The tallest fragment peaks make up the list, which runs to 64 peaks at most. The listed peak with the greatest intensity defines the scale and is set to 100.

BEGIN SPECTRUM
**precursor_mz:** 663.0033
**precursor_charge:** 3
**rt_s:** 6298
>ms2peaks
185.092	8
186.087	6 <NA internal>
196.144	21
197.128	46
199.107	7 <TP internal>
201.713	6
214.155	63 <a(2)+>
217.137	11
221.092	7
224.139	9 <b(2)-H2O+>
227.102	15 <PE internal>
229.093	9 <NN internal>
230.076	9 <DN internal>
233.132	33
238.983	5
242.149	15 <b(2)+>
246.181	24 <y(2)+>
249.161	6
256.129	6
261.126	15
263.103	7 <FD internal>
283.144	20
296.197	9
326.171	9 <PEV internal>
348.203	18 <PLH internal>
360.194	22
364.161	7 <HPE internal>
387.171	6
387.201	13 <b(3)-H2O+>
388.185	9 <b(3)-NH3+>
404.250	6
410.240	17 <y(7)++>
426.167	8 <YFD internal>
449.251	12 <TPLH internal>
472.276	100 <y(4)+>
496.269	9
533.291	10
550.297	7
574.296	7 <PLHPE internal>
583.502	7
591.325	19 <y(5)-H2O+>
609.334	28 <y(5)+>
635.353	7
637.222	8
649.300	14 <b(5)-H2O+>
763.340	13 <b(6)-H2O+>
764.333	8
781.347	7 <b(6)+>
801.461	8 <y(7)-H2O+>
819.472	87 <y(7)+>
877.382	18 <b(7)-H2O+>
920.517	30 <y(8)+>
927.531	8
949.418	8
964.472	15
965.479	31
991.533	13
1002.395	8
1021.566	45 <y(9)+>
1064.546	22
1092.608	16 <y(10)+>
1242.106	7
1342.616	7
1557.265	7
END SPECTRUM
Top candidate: QIYFDNNATTPLHPEVK (99%)
Elemental formula: C90H135N23O28; Monoisotopic mass: 1985.9847 Da; Bonds covered: 9 of 16; Organism: Chlorobaculum tepidum; Measured neutral mass: 1985.988 Da

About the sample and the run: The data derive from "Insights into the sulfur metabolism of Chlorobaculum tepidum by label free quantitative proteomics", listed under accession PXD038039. Organism: Chlorobaculum tepidum TLS. Lysis in S-TRAP buffer, TCEP/IAA, S-TRAP digestion, C18 desalting; nanoLC (C18, 45 min gradient for globules, 180 min for cells) on Orbitrap Fusion Lumos, DDA, HCD. Experimental condition: material: whole cell lysate; time: 20 hours post incubation. Proteins were digested with trypsin. Fragmentation: HCD.